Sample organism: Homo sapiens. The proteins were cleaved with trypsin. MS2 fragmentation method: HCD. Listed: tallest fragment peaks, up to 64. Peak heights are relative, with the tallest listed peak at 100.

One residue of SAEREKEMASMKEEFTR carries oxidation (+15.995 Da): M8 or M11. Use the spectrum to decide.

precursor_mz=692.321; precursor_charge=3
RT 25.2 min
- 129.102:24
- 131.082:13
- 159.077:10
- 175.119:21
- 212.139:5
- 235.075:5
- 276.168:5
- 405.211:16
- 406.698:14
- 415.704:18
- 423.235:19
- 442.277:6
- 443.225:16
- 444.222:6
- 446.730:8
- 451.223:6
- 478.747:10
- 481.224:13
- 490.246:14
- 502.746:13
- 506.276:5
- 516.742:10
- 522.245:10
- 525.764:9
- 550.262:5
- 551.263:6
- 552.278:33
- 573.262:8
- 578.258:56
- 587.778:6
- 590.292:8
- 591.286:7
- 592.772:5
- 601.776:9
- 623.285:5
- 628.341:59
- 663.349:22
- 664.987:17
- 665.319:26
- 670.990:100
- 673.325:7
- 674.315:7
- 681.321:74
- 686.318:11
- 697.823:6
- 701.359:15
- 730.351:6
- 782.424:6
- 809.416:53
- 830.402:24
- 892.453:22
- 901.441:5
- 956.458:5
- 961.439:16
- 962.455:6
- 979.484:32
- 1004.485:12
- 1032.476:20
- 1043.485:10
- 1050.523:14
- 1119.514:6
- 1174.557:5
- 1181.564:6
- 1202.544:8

The modification is assigned to M11: SAEREKEMASM(+15.99)KEEFTR. Ion evidence (b8(2+) at 481.224, b8 at 961.439 and b9 at 1032.476) fits M11, not M8.

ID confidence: 0.99
What each peak is: p-CH4SO(3+) = 670.990 | y5 = 681.321 | y6 = 809.416 | y4 = 552.278 | y8-CH4SO = 979.484 | b7 = 830.402 | y7-CH4SO = 892.453 | y1 = 175.119 | b9 = 1032.476 | y3 = 423.235 | b7(2+) = 415.704 | b8 = 961.439 | y6(2+) = 405.211 | b6 = 701.359 | y8-CH4SO(2+) = 490.246 | y9-CH4SO = 1050.523 | b7-H2O(2+) = 406.698 | a2 = 131.082 | b8(2+) = 481.224 | a9 = 1004.485 | p-H2O(3+) = 686.318 | b2 = 159.077 | y8(2+) = 522.245 | b9(2+) = 516.742 | y8 = 1043.485 | b5 = 573.262 | b11-CH4SO = 1202.544 | y10-CH4SO(2+) = 591.286 | b4 = 444.222 | b12(2+) = 697.823 | b10 = 1119.514 | y10-CH4SO = 1181.564 | y2 = 276.168 | internal SM(+15.99) = 235.075 | y10(2+) = 623.285 | y7 = 956.458